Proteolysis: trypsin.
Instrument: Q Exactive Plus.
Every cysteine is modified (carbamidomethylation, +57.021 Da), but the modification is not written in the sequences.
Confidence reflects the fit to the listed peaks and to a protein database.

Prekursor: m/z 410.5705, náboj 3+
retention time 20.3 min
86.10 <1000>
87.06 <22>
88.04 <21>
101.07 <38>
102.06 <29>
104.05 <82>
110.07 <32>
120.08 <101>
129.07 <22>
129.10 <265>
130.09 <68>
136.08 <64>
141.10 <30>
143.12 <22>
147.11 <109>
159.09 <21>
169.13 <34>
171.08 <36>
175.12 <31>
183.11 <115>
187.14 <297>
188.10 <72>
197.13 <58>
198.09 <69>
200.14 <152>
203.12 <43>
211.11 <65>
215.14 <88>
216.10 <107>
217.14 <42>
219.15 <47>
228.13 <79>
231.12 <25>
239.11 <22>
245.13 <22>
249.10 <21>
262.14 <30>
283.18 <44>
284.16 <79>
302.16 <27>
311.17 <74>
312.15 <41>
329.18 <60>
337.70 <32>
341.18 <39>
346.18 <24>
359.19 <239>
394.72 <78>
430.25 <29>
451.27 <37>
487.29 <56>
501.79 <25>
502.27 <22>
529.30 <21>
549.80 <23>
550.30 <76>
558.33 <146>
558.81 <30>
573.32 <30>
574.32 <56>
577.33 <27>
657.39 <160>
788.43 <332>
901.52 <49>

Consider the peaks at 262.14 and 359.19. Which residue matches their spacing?
A residue mass of 97.05, that of proline (P), matches the observed gap of 97.05.

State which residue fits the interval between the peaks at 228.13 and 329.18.
The peaks are 101.05 apart, matching threonine (T) with residue mass 101.05.

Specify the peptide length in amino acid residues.
Length: 11 residues.

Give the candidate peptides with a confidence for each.
LNTIMVAKPDK
Confidence: 0.99

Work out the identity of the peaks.
y1 (147.11), y2 (262.14), y3 (359.19), y4 (487.29), y5 (558.33), y6 (657.39), y7 (788.43), y7 2+ (394.72), y8 (901.52), y8 2+ (451.27), y9 2+ (501.79), y10 2+ (558.81), b2 (228.13), b3 (329.18), y1-H2O (129.10), y1-NH3 (130.09), y3-H2O (341.18), y10-H2O 2+ (549.80), y10-NH3 2+ (550.30), b2-NH3 (211.11), b3-H2O (311.17), a2 (200.14), internal TI-CO (187.14), internal NT-CO (188.10), internal TI-H2O (197.13), internal NT-H2O (198.09), internal MV-CO (203.12), internal TI (215.14), internal NT (216.10), internal IM-CO (217.14), internal MV (231.12), internal IM (245.13), internal MVA (302.16), internal TIM (346.18), internal MVAK (430.25), imm(L/I) (86.10), imm(N) (87.06), imm(D) (88.04), imm(M) (104.05)

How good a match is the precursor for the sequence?
Computed m/z 410.5689, giving +3.8 ppm error.

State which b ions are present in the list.
b2 and b3.